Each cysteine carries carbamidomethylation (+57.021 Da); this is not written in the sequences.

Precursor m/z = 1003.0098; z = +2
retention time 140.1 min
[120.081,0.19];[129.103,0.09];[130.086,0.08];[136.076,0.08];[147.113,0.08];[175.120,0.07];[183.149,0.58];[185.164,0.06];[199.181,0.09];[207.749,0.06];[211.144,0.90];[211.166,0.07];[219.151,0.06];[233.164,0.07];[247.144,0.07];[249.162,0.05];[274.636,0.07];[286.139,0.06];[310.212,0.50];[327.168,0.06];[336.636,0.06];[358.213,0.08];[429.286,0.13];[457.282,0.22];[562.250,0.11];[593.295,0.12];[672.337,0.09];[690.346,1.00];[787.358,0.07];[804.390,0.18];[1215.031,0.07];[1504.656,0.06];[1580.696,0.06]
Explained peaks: 147.113 y1 +K; 593.295 y5; 690.346 y6 +P; 804.390 y7 +N; 211.144 b2 +PL; 310.212 b3 +V; 457.282 b4 +F; 129.103 y1-H2O; 130.086 y1-NH3; 672.337 y6-H2O; 787.358 y7-NH3; 183.149 a2; 429.286 a4; 219.151 internal VF-CO; 247.144 internal VF; 286.139 internal IGD; 120.081 imm F; 136.076 imm Y
Assignment: PLVFIGDVGM(ox)GVNPPEGYK - good, 90%
Chemical formula: C92H141N21O27S
Calculated mass: 2004.0026 Da
Matched intensity: 81%
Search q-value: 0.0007
Source protein: Branched-chain-amino-acid aminotransferase (ilvE, B4F1U2)
Residues: 98-116
Observed mass: 2004.005 Da
Residues the ladder does not order: P1-L2, I5-V12, P15-Y18

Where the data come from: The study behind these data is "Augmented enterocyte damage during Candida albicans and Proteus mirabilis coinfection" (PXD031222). The study's record names Candida albicans and Proteus mirabilis HI4320. The digest was prepared with trypsin. Instrument used: Q Exactive HF.